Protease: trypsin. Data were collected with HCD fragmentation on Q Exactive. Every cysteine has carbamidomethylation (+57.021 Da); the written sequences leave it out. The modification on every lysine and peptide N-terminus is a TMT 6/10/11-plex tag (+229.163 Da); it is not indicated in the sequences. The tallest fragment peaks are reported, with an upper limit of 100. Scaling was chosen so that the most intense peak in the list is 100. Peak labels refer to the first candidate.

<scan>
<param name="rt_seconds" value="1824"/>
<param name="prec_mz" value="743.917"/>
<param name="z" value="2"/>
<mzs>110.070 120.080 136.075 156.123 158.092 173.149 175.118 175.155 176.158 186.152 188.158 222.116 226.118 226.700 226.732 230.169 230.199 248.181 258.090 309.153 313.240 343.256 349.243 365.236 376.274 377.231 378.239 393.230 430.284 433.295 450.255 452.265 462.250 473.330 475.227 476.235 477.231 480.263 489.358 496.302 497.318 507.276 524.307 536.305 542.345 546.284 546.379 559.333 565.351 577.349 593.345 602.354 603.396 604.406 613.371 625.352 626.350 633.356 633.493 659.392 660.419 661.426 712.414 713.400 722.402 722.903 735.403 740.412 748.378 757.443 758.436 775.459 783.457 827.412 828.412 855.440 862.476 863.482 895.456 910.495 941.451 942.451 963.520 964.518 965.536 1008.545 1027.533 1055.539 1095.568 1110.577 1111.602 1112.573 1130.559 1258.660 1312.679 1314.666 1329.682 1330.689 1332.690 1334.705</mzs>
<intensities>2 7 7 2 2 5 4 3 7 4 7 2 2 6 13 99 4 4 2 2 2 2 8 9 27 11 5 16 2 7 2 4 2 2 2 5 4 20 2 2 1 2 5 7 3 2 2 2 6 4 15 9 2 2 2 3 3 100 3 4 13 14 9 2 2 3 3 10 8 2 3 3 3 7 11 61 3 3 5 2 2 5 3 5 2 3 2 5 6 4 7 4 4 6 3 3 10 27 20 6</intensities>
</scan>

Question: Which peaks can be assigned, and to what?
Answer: y1 +K at 376.274 | y2 +G at 433.295 | y3 +L at 546.379 | y4 +G at 603.396 | y5 +G at 660.419 | y6 +D at 775.459 | y7 +S at 862.476 | y8 +T at 963.520 | y9 +F at 1110.577 | b1 +F at 377.231 | b2 +F at 524.307 | b3 +T at 625.352 | b5 +SD at 827.412 | b7 +GG at 941.451 | y6-18 at 757.443 | y6-17 at 758.436 | a1 at 349.243 | a2 at 496.302 | parent-17^2 at 735.403 | immonium F at 120.080 | intact tag at 230.169 | b1 isotope at 378.239 | y7 isotope at 863.482

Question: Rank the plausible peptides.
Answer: FFTSDGGLGK
Posterior probability: 0.99

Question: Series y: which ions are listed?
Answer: y1, y2, y3, y4, y5, y6, y7, y8 and y9.